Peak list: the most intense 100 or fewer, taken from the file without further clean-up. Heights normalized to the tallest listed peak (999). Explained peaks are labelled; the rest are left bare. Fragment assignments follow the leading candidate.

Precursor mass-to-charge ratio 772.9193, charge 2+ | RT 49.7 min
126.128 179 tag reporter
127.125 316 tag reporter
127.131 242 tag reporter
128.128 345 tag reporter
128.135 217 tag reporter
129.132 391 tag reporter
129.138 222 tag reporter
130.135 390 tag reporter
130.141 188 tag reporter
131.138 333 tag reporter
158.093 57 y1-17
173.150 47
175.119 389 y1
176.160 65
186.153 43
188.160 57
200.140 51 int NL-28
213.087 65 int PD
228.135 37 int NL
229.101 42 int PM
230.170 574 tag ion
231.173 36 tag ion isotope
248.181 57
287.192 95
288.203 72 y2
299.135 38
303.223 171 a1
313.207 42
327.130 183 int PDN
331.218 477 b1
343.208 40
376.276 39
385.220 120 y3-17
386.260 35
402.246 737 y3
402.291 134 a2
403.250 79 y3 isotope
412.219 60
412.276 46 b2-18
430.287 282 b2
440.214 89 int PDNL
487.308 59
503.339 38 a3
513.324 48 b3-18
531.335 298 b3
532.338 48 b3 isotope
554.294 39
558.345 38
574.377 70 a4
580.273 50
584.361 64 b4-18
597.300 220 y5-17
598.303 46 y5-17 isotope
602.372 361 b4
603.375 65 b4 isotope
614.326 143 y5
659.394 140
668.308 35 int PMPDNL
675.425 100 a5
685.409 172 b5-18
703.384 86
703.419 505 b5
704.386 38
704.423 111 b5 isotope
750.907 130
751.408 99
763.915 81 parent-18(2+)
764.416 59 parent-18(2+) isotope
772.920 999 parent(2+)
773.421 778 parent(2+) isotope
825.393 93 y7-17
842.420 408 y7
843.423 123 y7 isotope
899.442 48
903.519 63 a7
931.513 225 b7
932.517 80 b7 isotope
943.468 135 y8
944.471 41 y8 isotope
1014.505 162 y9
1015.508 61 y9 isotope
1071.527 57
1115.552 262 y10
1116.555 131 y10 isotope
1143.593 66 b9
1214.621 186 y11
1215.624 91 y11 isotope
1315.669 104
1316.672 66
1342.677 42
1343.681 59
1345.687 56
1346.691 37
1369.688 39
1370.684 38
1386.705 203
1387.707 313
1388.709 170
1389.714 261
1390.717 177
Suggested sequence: [TMT6plex]-TVTATPMPDNLR [99%]
Mods: a TMT 6/10/11-plex tag on the N-terminus | Formula: C63[13C]4H114N17[15N]O21S | Precursor error: +0.6 ppm | Cleavages seen: 9 of 11 | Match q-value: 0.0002 | Order taken from the database: P6-M7, P8-D9

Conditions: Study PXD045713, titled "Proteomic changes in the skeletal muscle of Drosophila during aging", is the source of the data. Sample organism: Drosophila melanogaster. Recorded for this sample: run type: fraction series; strain: w1118; material: thorax (skeletal muscle), male; mixed conditions: age 1 week and 8 weeks; fraction: 15. Proteolysis: trypsin. Instrument: Orbitrap Fusion (fragmentation by HCD).